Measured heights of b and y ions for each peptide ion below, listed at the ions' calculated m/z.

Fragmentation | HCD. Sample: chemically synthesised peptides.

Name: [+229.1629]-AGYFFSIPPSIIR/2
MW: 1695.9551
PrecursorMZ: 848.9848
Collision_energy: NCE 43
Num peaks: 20
175.119 90 y1
288.203 15 y2
301.207 59 b1
358.229 76 b2
401.287 9 y3
488.319 5 y4
521.292 89 b3
585.372 14 y5
668.361 82 b4
682.425 100 y6
795.509 12 y7
815.429 52 b5
882.541 17 y8
902.461 78 b6
1015.545 15 b7
1029.609 16 y9
1176.678 14 y10
1339.741 3 y11
1396.762 12 y12
1522.851 5 b12

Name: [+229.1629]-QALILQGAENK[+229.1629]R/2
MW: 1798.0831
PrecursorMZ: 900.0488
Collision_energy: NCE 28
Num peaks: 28
175.119 22 y1
358.229 70 b1
429.266 72 b2
516.293 1 y7^2
532.377 8 y2
542.350 100 b3
572.835 3 y8^2
629.377 13 y9^2
646.420 27 y3
655.434 74 b4
685.919 6 y10^2
721.438 10 y11^2
768.518 37 b5
775.462 6 y4
812.993 11 b11^2
846.500 8 y5
896.577 23 b6
903.521 44 y6
953.598 6 b7
1024.635 8 b8
1031.579 34 y7
1144.664 75 y8
1153.678 12 b9
1257.748 54 y9
1267.721 7 b10
1370.832 32 y10
1441.869 51 y11
1624.979 21 b11

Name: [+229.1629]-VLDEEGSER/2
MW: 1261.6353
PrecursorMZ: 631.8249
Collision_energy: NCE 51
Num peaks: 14
175.119 100 y1
304.162 10 y2
329.239 53 b1
391.194 4 y3
442.323 22 b2
448.215 34 y4
557.350 83 b3
577.258 12 y5
686.392 25 b4
706.300 21 y6
815.435 7 b5
821.327 3 y7
872.456 4 b6
934.411 3 y8

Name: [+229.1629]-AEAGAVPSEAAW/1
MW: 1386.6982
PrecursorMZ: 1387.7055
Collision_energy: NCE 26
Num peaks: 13
301.207 1 b1
430.250 4 b2
501.287 5 b3
558.308 3 b4
629.346 29 b5
660.299 13 y6
728.414 100 b6
759.367 3 y7
825.467 1 b7
912.499 3 b8
1041.541 12 b9
1112.578 13 b10
1183.616 20 b11

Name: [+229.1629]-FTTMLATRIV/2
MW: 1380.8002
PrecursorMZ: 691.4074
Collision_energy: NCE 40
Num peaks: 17
231.170 23 y2
377.239 47 b1
387.271 6 y3
478.286 19 b2
488.319 12 y4
559.356 10 y5
576.326 59 b8^2
579.334 48 b3
632.868 9 b9^2
672.440 9 y6
710.374 100 b4
803.481 16 y7
823.459 75 b5
894.496 46 b6
904.528 16 y8
995.543 15 b7
1005.576 38 y9

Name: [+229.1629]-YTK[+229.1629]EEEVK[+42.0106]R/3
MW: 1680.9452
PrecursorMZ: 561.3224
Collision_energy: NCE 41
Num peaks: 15
175.119 100 y1
345.224 13 y2
393.234 20 b1
426.273 6 b3^2
444.293 28 y3
490.794 15 b4^2
494.281 12 b2
555.316 41 b5^2
573.336 29 y4
594.843 9 y7^2
619.837 67 b6^2
645.367 20 y8^2
669.371 22 b7^2
754.424 18 b8^2
831.421 12 y6

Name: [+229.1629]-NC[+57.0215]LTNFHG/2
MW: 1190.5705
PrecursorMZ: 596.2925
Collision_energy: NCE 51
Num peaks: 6
213.098 44 y2
344.213 59 b1
504.244 100 b2
617.328 30 b3
718.376 12 b4
832.418 7 b5

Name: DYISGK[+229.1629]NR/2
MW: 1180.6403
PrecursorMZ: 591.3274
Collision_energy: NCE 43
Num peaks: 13
175.119 100 y1
279.098 67 b2
289.162 13 y2
352.224 6 y4^2
392.182 9 b3
395.740 11 y5^2
452.282 8 y6^2
479.214 3 b4
533.814 28 y7^2
703.441 7 y4
790.473 41 y5
893.493 10 b6
903.557 13 y6

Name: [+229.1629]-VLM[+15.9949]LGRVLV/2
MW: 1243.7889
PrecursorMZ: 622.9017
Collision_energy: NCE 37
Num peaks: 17
118.086 4 y1
231.170 35 y2
329.239 100 b1
330.239 10 y3
442.323 42 b2
458.286 40 b6^2
458.786 13 y8^2
486.340 4 y4
507.820 10 b7^2
543.361 19 y5
564.362 23 b8^2
589.358 28 b3
656.445 19 y6
702.442 9 b4
759.464 4 b5
803.481 5 y7
916.565 13 y8

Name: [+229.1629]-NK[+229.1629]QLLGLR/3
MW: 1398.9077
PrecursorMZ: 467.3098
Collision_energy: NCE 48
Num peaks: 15
175.119 100 y1
288.203 6 y2
344.213 26 b1
345.224 18 y3
351.239 37 b2^2
415.268 84 b3^2
458.309 36 y4
471.810 35 b4^2
528.352 8 b5^2
528.858 4 y7^2
556.863 5 b6^2
571.393 10 y5
699.451 7 y6
701.471 2 b2
829.530 2 b3